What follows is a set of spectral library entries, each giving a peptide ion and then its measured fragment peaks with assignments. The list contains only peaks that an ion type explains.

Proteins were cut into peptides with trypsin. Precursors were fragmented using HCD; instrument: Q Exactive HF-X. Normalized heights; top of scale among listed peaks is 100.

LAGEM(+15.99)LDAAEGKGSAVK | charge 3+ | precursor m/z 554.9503
(129.1026,100%) = y1-H2O
(130.0867,18%) = y1-NH3
(147.1132,30%) = y1
(157.1339,70%) = a2
(185.1287,35%) = b2
(242.1506,10%) = b3
(246.1810,7%) = y2
(258.1092,9%) = int AGE
(334.1076,23%) = int GEM(+15.99)
(376.1552,6%) = int M(+15.99)LD
(386.2409,92%) = y4-H2O
(405.1458,6%) = int AGEM(+15.99)
(459.2560,8%) = y10++
(461.2727,14%) = y5
(516.7696,18%) = y11++
(573.3113,17%) = y12++
(614.8288,11%) = y13-CH4SO++
(646.3939,22%) = y7
(646.8295,27%) = y13++
(707.8607,20%) = y15-CH4SO++
(739.8612,36%) = y15++
(846.4711,19%) = y9
(917.5026,20%) = y10
(1032.5347,26%) = y11
(1145.6207,10%) = y12
Reliability: 99%

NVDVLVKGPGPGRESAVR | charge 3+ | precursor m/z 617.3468
(175.1192,17%) = y1
(185.1653,4%) = int VL-CO
(186.1240,68%) = a2
(213.1604,4%) = int VL
(214.1187,34%) = b2
(328.1866,6%) = int DVL
(329.1458,30%) = b3
(400.2187,4%) = a4
(427.2557,4%) = int VDVL
(428.2133,13%) = b4
(507.9655,8%) = y15+++
(513.2787,11%) = y10++
(541.2997,8%) = b5
(541.7892,44%) = y11++
(546.3126,12%) = y16+++
(579.3353,5%) = y17+++
(579.6707,7%) = y17+++ iso1
(597.3285,5%) = y12-NH3++
(605.8369,46%) = y12++
(655.3712,43%) = y13++
(711.9127,56%) = y14++
(761.4487,26%) = y15++
(810.4530,8%) = y16-NH3++
(818.9606,100%) = y16++
Reliability: 99%